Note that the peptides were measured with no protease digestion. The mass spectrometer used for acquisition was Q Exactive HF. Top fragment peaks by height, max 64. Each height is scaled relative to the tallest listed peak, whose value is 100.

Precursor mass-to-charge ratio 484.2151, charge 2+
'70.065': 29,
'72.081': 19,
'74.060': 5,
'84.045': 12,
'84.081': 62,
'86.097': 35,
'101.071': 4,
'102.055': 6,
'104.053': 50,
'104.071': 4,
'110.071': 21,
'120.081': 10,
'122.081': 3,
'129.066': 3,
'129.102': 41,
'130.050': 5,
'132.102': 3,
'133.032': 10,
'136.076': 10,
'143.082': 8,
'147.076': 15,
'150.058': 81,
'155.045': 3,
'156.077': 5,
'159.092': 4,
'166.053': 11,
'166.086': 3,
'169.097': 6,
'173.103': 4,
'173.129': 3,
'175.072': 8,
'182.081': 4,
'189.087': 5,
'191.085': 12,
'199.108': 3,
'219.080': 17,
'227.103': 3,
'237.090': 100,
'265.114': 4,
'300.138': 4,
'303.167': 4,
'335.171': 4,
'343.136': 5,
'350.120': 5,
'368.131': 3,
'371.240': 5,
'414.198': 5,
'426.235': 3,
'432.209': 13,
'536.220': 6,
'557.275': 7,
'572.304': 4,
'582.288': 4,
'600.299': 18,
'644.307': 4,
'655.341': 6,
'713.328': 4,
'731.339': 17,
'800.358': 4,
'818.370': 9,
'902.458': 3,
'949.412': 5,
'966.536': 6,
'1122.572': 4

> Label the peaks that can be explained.
ion	m/z
y_1 +M	150.058
y_2 +S	237.090
y_3 +M	368.131
y_5 +PA	536.220
b_2 +SS	175.072
b_3 +K	303.167
b_4 +E	432.209
b_6 +PA	600.299
b_7 +M	731.339
b_8 +S	818.370
y_2-H2O	219.080
y_3-H2O	350.120
b_4-H2O	414.198
b_6-H2O	582.288
b_7-H2O	713.328
b_8-H2O	800.358
a_2	147.076
a_6	572.304
PA internal	169.097
EP-CO internal	199.108
EP internal	227.103
PAM internal	300.138
KEPA internal	426.235
imm(P)	70.065
imm(E-H2O)	84.045
imm(K-NH3)	84.081
imm(E)	102.055
imm(M)	104.053

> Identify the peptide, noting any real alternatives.
SSKEPAMSM
Conf.: confident

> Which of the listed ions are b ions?
b2, b3, b4, b6, b7 and b8.

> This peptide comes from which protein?
WD repeat and HMG-box DNA-binding protein 1 (WDHD1, O75717, Homo sapiens), residues 919 to 927.

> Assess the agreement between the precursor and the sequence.
The theoretical value, m/z 484.2148, yields a relative error of +0.6 ppm.

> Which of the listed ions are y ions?
y1, y2, y3 and y5.